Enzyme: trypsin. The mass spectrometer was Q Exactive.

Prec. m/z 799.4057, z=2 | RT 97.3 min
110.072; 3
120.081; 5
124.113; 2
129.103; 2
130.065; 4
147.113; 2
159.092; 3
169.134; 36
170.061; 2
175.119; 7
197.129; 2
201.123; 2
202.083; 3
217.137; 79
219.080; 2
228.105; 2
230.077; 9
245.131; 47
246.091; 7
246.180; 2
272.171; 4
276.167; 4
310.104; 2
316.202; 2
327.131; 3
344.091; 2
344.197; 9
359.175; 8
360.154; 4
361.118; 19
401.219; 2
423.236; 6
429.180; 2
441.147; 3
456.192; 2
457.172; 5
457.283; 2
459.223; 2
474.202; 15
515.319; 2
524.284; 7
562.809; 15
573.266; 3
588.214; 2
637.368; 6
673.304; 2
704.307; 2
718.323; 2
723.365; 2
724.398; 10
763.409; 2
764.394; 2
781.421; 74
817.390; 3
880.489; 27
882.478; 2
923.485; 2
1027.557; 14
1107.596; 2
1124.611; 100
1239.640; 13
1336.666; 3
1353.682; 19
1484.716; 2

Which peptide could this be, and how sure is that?
- IMNDPFVGSLTFTR: almost certain

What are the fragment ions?
* 1124.611 = y10
* 217.137 = a2
* 781.421 = y7
* 245.131 = b2
* 880.489 = y8
* 361.118 = int(MND)
* 1353.682 = y12
* 474.202 = b4
* 562.809 = y10^2
* 1027.557 = y9
* 1239.640 = y11
* 724.398 = y6
* 344.197 = int(PFV)
* 230.077 = int(ND)
* 359.175 = b3
* 524.284 = y4
* 175.119 = y1
* 246.091 = int(MN)
* 423.236 = y3
* 637.368 = y5
* 120.081 = Imm-F
* 457.172 = b4-NH3
* 360.154 = int(DPF)
* 276.167 = y2
* 202.083 = int(ND-CO)
* 327.131 = int(NDP)
* 817.390 = b7
* 1484.716 = y13
* 718.323 = b6
* 201.123 = int(SL)
* 456.192 = b4-H2O
* 401.219 = int(PFVG)
* 459.223 = int(DPFV)
* 763.409 = y7-H2O
* 764.394 = y7-NH3

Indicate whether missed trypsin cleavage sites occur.
No missed sites.